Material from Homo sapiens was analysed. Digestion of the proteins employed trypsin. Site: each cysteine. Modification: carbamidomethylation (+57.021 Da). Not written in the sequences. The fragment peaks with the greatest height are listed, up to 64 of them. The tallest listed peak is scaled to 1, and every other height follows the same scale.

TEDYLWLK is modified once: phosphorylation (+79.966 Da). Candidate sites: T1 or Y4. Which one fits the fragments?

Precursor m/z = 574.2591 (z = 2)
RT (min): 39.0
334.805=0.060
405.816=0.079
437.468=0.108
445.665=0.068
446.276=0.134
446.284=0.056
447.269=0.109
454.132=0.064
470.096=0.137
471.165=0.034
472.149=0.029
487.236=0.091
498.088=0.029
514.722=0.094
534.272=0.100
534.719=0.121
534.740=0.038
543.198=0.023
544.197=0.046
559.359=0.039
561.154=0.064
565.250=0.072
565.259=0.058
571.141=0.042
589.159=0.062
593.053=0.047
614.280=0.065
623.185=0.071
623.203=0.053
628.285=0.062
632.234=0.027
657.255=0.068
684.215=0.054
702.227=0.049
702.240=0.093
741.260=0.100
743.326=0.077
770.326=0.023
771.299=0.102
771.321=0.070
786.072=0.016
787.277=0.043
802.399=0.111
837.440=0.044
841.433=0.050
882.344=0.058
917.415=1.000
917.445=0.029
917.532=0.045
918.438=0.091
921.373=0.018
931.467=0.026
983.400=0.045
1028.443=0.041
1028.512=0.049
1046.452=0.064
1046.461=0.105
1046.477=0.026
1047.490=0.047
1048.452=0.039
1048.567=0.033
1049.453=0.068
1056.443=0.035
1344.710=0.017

The ions y5 at 802.399, y6 at 917.415 and y7 at 1046.461 fit Y4 and not T1. The peptide is TEDY[Phospho]LWLK; the site is Y4.

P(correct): 0.99
Identified fragments: y3 446.276; int. DY[Phospho]L 472.149; y7-H2O 2+ 514.722; int. Y[Phospho]LW 543.198; y4 559.359; parent-H2O 2+ 565.250; b4-H2O 571.141; b4 589.159; b5 702.240; y5 802.399; y6 917.415; b7-H2O 983.400; y7-H2O 1028.443; y7 1046.461